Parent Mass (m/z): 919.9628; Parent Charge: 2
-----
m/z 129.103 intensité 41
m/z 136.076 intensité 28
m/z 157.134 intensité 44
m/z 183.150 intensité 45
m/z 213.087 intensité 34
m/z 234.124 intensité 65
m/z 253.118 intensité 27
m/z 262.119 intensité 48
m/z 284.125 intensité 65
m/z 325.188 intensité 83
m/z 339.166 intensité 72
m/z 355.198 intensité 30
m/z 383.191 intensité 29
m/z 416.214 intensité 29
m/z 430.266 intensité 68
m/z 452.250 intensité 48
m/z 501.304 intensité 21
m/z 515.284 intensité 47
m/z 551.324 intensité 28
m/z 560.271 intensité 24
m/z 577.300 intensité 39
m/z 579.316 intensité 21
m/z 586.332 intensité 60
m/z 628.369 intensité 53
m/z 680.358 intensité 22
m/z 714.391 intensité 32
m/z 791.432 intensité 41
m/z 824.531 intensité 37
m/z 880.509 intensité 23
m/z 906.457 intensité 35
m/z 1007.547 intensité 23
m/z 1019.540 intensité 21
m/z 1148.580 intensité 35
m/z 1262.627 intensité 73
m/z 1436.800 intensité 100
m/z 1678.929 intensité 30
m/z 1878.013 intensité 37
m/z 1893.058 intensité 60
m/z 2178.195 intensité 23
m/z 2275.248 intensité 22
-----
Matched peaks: 136.076 Y immonium | 253.118 y2 | 325.188 int(NPI) | 416.214 b4 | 515.284 b5 | 560.271 y5-NH3 | 577.300 y5 | 628.369 b6 | 791.432 b7 | 906.457 b8 | 1019.540 b9 | 1148.580 b10 | 1262.627 b11
Candidate: TGKEVLYDLENPINFS
Certainty: confident
PTMs: none
Chemical formula: C83H127N19O28
Error: +0.7 ppm
Cleavages seen: 9 of 15
Source protein: Serine hydroxymethyltransferase, cytosolic (SHM2, P37291)
Protein's organism: Saccharomyces cerevisiae
Measured neutral mass: 1837.911 Da
Cleavage: one end was not made by the enzyme

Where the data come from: Species listed for the study: Chlamydomonas reinhardtii and Saccharomyces cerevisiae. Conditions of this sample: material: cell lysate; medium: full medium with 2% glucose; extract: GFP-Trap co-immunoprecipitation, on-bead tryptic digest. Proteolytic enzyme: trypsin. Analysis was carried out on Q Exactive HF. Multiply charged fragments may be listed at their singly charged m/z, since the data were charge-deconvoluted.